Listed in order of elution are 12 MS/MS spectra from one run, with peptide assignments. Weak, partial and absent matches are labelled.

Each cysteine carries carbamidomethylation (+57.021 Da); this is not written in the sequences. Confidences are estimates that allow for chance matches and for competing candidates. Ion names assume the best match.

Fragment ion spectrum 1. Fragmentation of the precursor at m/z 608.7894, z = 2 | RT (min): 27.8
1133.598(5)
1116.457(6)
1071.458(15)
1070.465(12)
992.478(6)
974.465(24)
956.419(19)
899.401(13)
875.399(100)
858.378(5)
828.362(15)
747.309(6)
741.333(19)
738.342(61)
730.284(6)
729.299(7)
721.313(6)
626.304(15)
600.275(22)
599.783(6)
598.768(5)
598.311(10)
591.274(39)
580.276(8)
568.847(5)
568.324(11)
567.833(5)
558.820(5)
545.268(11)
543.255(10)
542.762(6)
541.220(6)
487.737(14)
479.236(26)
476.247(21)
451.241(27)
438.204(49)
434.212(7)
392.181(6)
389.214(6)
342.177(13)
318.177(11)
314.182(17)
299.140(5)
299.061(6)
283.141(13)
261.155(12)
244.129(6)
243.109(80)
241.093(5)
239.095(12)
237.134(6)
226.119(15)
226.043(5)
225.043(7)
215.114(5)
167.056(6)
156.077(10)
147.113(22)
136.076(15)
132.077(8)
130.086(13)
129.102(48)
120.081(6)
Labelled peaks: no assignments
Call: unknown

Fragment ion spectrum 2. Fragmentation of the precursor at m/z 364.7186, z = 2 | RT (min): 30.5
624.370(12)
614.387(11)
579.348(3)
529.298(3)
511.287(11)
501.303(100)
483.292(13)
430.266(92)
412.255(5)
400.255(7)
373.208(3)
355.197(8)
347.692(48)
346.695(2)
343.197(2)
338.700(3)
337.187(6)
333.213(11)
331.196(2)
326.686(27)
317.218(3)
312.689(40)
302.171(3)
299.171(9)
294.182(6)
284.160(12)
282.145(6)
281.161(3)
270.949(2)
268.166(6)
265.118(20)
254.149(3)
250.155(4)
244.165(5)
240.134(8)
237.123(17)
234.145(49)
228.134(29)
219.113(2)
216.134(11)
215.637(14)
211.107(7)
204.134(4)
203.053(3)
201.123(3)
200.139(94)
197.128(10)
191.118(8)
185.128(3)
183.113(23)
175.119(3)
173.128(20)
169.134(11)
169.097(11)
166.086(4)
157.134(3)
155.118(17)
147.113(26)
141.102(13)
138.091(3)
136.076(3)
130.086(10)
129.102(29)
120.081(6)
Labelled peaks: 501.303 = y5, 200.139 = a2, 430.266 = y4, 234.145 = y2, 228.134 = b2, 129.102 = y1-H2O, 147.113 = y1, 215.637 = y4++, 141.102 = int. AP-CO, 483.292 = y5-H2O, 284.160 = int. PVS, 614.387 = y6, 333.213 = y3, 169.097 = int. AP, 169.134 = int. PV-CO, 216.134 = y2-H2O, 197.128 = int. PV, 130.086 = y1-NH3, 299.171 = b3, 355.197 = int. APVS, 211.107 = b2-NH3, 282.145 = b3-NH3, 268.166 = int. APV, 412.255 = y4-H2O, 185.128 = int. LA, 157.134 = int. LA-CO, 281.161 = b3-H2O
Call: NLAPVSK
Match confidence: 0.95
Not ruled out: -
Monoisotopic mass: 727.4228 Da
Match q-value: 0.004
Organism: Candida albicans

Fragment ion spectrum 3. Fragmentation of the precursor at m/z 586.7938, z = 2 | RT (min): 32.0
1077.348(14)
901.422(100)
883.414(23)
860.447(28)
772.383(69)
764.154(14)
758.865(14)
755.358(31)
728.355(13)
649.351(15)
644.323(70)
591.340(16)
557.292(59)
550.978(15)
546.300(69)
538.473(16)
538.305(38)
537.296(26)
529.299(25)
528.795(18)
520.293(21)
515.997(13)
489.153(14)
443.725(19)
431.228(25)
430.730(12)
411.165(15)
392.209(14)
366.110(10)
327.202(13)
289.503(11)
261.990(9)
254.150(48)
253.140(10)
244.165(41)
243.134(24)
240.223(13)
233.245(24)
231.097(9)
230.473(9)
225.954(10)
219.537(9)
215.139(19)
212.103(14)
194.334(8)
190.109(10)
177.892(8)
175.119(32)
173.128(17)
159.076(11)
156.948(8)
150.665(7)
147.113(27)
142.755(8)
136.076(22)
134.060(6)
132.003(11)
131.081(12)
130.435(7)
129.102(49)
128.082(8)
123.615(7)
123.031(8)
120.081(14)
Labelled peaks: 901.422 = y8, 644.323 = y6, 772.383 = y7, 557.292 = y5, 129.102 = y1-H2O, 254.150 = b3-H2O, 244.165 = y2, 755.358 = y7-NH3, 147.113 = y1, 883.414 = y8-H2O, 327.202 = y3-H2O, 131.081 = a2, 159.076 = b2
Call: ASIEQSPDTPK
Match confidence: 0.98
Not ruled out: -
Monoisotopic mass: 1171.5721 Da
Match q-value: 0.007
Organism: Candida albicans

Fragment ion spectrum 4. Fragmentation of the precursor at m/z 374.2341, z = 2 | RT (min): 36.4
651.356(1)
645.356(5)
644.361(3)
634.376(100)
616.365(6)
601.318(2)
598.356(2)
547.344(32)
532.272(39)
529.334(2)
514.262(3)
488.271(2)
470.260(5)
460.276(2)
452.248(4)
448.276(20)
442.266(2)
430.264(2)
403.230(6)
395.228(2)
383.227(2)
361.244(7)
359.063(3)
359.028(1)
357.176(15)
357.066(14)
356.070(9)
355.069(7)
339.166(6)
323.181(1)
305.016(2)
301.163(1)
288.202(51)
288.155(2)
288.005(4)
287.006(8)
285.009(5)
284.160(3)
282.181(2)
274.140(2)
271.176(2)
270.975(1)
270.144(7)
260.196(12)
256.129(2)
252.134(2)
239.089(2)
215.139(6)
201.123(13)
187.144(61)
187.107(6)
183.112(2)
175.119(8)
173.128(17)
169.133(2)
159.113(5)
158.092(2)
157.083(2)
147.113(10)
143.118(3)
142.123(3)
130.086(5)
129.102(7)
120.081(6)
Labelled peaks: 634.376 = y6, 187.144 = int. TI-CO, 547.344 = y5, 448.276 = y4, 173.128 = a2, 201.123 = b2, 260.196 = y2, 147.113 = y1, 270.144 = int. VST-H2O, 129.102 = y1-H2O, 361.244 = y3, 616.365 = y6-H2O, 215.139 = int. TI, 187.107 = int. SV, 470.260 = b5-H2O, 130.086 = y1-NH3, 159.113 = int. SV-CO, 430.264 = y4-H2O, 460.276 = a5, 288.155 = int. VST, 183.112 = b2-H2O, 256.129 = int. SVS-H2O, 274.140 = int. SVS, 529.334 = y5-H2O, 282.181 = b3-H2O, 488.271 = b5
Call: ISVSTIK
Match confidence: 0.98
Not ruled out: -
Monoisotopic mass: 746.4538 Da
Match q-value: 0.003
Organism: Candida albicans

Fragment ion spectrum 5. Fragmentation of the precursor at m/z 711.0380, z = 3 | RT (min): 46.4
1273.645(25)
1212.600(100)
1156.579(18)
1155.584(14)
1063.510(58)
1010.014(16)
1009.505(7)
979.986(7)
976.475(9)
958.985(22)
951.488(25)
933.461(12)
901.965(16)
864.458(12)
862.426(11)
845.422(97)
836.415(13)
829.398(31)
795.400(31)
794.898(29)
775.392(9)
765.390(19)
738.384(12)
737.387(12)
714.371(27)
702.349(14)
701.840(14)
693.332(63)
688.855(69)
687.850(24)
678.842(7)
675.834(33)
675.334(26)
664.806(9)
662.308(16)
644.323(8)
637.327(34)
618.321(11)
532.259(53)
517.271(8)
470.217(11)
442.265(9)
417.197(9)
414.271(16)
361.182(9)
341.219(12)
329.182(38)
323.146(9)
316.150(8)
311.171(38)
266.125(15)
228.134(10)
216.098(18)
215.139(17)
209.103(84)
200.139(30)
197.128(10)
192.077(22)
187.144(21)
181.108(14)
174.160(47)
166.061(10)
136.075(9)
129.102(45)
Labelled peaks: no assignments
Call: none found

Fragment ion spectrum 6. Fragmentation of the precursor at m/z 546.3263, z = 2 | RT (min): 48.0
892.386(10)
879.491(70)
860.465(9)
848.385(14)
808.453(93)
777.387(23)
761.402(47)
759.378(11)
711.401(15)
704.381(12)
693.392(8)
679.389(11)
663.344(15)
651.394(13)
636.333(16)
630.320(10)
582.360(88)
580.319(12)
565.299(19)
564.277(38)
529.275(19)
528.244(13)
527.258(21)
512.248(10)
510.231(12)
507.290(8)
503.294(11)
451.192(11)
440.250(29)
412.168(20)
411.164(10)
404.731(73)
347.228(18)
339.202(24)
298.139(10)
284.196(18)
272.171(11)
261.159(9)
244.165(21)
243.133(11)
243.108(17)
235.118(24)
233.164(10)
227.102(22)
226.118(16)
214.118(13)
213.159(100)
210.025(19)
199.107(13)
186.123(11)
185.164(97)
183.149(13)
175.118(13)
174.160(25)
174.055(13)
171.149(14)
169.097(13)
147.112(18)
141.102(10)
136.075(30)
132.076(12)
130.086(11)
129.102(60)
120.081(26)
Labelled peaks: 213.159 = b2, 185.164 = a2, 808.453 = y7, 582.360 = y5, 404.731 = y7++, 879.491 = y8, 129.102 = y1-H2O, 440.250 = y8++, 339.202 = int. PQL, 227.102 = int. PE, 244.165 = y2, 565.299 = int. PEPQL, 147.112 = y1, 284.196 = b3, 226.118 = int. PQ, 711.401 = y6, 169.097 = int. AP, 199.107 = int. PE-CO, 130.086 = y1-NH3, 141.102 = int. AP-CO, 298.139 = int. APE, 693.392 = y6-H2O
Call: LVAPEPQLPK
Match confidence: 0.95
Not ruled out: -
Monoisotopic mass: 1090.6386 Da
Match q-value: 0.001
Organism: Candida albicans

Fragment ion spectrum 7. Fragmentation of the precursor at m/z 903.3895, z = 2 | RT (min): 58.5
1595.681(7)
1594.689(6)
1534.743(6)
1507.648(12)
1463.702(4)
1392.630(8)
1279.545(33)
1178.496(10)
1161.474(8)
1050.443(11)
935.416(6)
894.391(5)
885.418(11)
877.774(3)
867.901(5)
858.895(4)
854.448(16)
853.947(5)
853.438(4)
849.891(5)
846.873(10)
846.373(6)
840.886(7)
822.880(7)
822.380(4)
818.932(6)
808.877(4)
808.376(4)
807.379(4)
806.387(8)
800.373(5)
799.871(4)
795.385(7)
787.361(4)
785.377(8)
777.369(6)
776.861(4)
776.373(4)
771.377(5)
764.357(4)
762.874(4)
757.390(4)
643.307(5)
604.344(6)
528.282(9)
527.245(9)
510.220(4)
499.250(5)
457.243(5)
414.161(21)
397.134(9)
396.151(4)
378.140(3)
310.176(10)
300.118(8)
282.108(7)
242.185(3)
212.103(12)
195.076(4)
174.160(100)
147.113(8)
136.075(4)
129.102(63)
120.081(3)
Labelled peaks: no assignments
Call: no reliable match

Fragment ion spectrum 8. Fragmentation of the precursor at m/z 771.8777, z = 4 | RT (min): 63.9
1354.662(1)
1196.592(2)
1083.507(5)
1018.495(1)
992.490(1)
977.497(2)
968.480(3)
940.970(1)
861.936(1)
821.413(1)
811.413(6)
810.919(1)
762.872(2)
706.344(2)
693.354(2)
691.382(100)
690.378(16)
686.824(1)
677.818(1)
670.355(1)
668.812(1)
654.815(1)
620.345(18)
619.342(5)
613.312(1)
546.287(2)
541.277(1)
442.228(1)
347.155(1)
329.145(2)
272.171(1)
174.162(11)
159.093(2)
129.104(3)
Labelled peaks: no assignments
Call: unidentified

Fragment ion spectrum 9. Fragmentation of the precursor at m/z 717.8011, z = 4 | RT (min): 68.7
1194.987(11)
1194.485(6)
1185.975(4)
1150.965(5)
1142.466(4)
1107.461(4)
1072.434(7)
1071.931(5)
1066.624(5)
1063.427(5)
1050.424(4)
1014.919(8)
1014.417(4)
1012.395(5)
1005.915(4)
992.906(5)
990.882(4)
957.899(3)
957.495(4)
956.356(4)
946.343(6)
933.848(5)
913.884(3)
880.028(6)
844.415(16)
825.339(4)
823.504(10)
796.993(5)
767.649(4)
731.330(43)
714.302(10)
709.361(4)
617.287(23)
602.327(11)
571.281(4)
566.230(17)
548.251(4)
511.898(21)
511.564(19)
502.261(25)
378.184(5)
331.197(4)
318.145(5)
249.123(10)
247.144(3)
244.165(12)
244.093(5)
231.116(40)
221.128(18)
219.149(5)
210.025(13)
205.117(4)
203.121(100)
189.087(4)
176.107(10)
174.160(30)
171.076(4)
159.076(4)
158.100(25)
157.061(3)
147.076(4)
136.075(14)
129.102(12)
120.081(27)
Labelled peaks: no assignments
Call: none found

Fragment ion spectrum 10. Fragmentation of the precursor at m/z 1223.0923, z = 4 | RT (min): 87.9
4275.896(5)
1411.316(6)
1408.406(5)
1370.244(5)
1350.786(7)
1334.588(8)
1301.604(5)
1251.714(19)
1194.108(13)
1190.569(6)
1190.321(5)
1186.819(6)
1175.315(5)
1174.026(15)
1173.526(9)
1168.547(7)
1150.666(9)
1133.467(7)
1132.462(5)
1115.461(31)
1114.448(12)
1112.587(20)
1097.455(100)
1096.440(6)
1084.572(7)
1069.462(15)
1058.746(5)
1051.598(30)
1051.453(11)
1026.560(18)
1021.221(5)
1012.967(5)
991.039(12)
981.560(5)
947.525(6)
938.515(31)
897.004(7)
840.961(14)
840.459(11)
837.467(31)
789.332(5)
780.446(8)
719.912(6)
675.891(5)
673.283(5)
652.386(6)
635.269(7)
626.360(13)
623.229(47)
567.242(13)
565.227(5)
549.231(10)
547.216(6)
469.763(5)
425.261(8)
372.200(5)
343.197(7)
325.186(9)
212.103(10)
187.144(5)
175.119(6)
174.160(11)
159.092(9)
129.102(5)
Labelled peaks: no assignments
Call: no confident match

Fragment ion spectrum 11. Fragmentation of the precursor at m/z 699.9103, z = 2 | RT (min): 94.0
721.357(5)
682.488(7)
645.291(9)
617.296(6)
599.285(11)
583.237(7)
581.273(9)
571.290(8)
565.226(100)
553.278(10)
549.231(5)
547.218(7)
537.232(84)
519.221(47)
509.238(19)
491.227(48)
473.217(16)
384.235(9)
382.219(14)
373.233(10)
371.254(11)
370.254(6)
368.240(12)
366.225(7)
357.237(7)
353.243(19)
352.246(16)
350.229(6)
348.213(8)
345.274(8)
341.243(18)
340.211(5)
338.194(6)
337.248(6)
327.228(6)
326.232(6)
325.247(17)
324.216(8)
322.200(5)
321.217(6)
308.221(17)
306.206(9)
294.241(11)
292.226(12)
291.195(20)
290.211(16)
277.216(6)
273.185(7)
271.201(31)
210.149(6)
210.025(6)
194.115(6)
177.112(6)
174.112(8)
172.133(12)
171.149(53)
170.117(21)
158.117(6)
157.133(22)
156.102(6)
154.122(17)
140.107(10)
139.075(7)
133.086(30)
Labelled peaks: no assignments
Call: no confident match

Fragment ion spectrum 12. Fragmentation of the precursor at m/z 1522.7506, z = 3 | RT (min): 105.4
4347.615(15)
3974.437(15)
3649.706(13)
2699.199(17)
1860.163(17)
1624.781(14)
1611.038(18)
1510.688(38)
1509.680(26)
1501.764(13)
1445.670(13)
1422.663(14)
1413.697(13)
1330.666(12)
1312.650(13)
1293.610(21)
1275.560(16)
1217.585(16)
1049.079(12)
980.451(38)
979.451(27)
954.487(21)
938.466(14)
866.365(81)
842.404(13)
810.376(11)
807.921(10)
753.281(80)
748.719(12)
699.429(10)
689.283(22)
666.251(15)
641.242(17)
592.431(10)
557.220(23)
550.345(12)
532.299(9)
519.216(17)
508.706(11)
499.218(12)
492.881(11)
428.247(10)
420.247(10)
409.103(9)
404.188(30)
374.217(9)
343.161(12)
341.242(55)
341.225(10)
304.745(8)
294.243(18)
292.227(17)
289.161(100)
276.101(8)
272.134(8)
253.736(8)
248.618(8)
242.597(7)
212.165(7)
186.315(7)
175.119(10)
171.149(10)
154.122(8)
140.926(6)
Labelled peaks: no assignments
Call: none found

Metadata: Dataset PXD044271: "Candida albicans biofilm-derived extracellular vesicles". Sample origin: Candida albicans. Proteomic identification of proteins carried by extracellular vesicles isolated from 48-h biofilms of Candida albicans, used to study the vesicles' roles in caspofungin tolerance, biofilm detachment and proteolytic activity. The deposited run covers vesicles from strain SC5314. Experimental condition: strain: SC5314; material: biofilm-derived extracellular vesicles; medium: RPMI 1640 with HEPES; time: 48 h biofilm growth. Protease for the digest: trypsin. For these measurements the instrument was Q Exactive HF.